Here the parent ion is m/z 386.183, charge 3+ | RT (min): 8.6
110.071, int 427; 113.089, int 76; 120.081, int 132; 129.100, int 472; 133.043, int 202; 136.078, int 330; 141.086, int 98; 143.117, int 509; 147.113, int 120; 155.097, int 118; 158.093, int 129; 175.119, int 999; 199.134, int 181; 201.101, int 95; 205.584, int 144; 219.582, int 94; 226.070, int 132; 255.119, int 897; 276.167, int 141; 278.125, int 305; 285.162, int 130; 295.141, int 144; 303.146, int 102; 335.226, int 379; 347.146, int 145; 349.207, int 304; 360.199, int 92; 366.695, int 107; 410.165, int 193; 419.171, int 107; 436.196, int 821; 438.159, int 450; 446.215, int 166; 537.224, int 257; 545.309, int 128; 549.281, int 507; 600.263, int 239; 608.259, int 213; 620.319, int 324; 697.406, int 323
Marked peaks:
175.119	y1
276.167	y2
436.196	y3
549.281	y4
620.319	y5
360.199	y6^2
278.125	b3
438.159	b4
219.582	b4^2
537.224	b5
608.259	b6
158.093	y1-17
419.171	y3-17
110.071	imm H
133.043	imm C(cam)
Match: [Delta:H(2)C(2)]-GGHC[Carbamidomethyl]VALC[Carbamidomethyl]TR - more likely than not, 80%
Observed mass: 1155.527 Da

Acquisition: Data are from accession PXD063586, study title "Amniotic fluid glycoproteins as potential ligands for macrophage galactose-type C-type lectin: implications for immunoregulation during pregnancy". This one is from Homo sapiens. The study tests whether human amniotic fluid glycoproteins bind the macrophage galactose-type C-type lectin (MGL, CLEC10A), a possible immunoregulatory route during pregnancy. Amniotic fluid proteins were isolated by MGL pull-down and by the GalNAc-binding lectins WFL and VVL, and identified by LC-MS/MS. MGL-isolated proteins were also separated by gel into fractions. Recorded for this sample: material: amniotic fluid. Protease used: trypsin. What were the spectra measured on? Orbitrap Exploris 480.